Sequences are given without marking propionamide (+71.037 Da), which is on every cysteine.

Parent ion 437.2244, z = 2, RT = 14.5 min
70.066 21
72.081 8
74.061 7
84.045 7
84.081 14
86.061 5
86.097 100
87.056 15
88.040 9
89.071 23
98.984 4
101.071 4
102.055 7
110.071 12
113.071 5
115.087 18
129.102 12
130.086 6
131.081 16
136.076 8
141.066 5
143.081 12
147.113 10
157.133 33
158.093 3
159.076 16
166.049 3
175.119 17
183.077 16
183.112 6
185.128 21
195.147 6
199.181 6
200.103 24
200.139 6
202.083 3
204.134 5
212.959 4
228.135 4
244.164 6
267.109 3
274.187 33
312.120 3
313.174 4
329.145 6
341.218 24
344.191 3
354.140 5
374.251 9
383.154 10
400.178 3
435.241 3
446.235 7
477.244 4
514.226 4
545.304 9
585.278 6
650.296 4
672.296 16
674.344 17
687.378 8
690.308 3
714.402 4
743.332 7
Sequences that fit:
#1 AQEVGDVR	very strong, 99%
Modifications: none
Chemical formula: C35H60N12O14
Calculated monoisotopic mass: 872.4352 Da
Share of listed intensity explained: 24%
From protein: SH3 domain and tetratricopeptide repeats 2 (SH3TC2, A0A3Q1NCD6)
Precursor neutral mass: 872.434 Da
Residues whose order the peaks leave open: A1-Q2, G5-D6
Marked peaks: 72.081 = Imm-V, 84.045 = Imm-E-18, 88.040 = Imm-D, 101.071 = Imm-Q, 102.055 = Imm-E, 158.093 = y1-17, 175.119 = y1, 183.077 = b2-17, 200.103 = b2, 274.187 = y2, 312.120 = b3-17, 329.145 = b3, 446.235 = y4, 545.304 = y5, 674.344 = y6

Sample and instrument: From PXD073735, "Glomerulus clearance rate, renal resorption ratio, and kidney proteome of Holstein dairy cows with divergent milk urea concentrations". Organism(s): Bos taurus. Protease for the digest: trypsin. Spectra from Q Exactive HF.